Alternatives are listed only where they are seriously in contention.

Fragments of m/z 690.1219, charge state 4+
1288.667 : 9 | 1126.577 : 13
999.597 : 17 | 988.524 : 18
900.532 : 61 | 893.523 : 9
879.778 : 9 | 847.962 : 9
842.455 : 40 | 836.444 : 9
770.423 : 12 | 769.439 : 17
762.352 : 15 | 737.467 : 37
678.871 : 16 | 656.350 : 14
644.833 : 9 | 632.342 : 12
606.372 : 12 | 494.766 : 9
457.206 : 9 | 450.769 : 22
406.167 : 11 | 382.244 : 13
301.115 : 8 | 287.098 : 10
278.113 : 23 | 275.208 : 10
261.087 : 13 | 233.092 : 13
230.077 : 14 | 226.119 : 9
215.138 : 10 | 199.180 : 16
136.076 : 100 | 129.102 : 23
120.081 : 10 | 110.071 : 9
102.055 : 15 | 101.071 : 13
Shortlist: {"YNQLLRIEEELGNDAVYGGKIHIL": 0.90}
Modifications: none
Elemental formula: C124H197N33O38
Explained intensity: 61%
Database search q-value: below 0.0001
Source protein: Enolase (eno, A0AAX0WI26)
Measured neutral mass: 2756.458 Da
Order not shown by the fragments: Y1-N2, R6-E10, G12-A15, G18-I21, H22-L24
Fragment assignments: 136.076 -> imm(Y) | 900.532 -> y8 | 737.467 -> y7 | 278.113 -> b2 | 450.769 -> y8++ | 999.597 -> y9 | 678.871 -> y13++ | 102.055 -> imm(E) | 230.077 -> int ND | 382.244 -> y3 | 101.071 -> imm(Q) | 261.087 -> b2-NH3 | 770.423 -> b6-H2O | 632.342 -> b5 | 406.167 -> b3 | 287.098 -> int GND | 110.071 -> imm(H) | 1288.667 -> b10 | 644.833 -> b10++ | 301.115 -> int NDA

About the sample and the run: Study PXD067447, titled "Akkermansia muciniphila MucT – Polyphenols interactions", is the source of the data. The sample was obtained from Akkermansia muciniphila ATCC BAA-835. Cleaved with trypsin. Spectra from Orbitrap Exploris 480, fragmentation method HCD.